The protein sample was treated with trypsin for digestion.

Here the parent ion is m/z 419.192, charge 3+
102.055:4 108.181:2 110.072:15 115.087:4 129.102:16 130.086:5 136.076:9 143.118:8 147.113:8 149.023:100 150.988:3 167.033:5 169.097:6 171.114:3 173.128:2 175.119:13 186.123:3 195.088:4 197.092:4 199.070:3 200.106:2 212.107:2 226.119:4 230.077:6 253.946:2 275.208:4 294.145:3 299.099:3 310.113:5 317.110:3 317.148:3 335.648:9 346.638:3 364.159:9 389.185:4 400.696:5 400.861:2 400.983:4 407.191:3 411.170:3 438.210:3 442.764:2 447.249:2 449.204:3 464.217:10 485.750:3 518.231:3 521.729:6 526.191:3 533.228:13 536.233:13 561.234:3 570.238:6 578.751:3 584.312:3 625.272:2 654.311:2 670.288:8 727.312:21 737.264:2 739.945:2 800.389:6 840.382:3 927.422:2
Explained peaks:
  175.119 y1 +R
  533.228 y5
  670.288 y6 +H
  335.648 y6++
  727.312 y7 +G
  364.159 y7++
  927.422 y9 +SL
  464.217 y9++
  521.729 y10++ +D
  578.751 y11++ +N
  570.238 y11-NH3++
  197.092 b2-NH3
  411.170 b8-NH3++
  186.123 a2
  299.099 internal NDS-H2O
  310.113 internal GHD
  317.110 internal NDS
  110.072 imm H
Match: VNDSLGHDAGDR
Assignment confidence: 99%
PTMs: none
Formula: C49H78N18O21
Calculated monoisotopic mass: 1254.5589 Da
Share of listed intensity explained: 32%
Bonds covered: 7 of 11
Probable second peptide in the scan: DKYEPAAVSEHGDKK, charge 4, m/z 419.21; its peaks: y1 147.113, y2 275.208, b3 407.191, b4 536.233, y5 584.312, y7 800.389